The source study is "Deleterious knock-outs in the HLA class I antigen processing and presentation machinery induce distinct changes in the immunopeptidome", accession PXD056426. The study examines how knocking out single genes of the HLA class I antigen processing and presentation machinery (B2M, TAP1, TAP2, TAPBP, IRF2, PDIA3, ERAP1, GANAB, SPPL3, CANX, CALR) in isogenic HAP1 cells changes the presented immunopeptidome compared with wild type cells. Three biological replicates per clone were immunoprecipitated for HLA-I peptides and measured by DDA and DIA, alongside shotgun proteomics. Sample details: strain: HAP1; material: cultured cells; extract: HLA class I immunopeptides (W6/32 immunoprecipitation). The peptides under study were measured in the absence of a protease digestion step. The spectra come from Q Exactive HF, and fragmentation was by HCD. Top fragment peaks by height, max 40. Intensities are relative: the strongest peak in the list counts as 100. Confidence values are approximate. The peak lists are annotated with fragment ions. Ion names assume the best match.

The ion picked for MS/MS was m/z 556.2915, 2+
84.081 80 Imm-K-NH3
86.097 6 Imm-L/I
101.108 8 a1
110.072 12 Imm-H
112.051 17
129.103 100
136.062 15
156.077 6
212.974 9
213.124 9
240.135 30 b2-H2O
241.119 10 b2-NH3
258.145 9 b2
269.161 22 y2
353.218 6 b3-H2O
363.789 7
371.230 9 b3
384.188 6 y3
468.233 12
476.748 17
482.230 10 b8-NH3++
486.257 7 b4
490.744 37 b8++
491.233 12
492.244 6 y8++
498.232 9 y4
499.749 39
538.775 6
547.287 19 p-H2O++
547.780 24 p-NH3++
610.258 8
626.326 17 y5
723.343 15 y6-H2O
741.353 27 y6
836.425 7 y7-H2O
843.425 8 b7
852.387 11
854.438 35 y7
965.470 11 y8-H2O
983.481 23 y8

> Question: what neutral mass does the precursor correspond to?
It comes to 1110.568 Da, via (m/z − 1.00728) × 2.

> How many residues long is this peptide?
Length: 9 residues.

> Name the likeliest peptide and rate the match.
KEIDKNDHL (almost certain)

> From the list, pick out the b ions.
b2, b3, b4, b7 and b8.

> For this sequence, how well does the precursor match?
Compared with the calculated m/z (556.2907), the error amounts to +1.4 ppm.

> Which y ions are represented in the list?
y2, y3, y4, y5, y6, y7 and y8.

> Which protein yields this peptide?
Melanoma-associated antigen D2 (MAGED2, Q9UNF1), residues 337 to 345.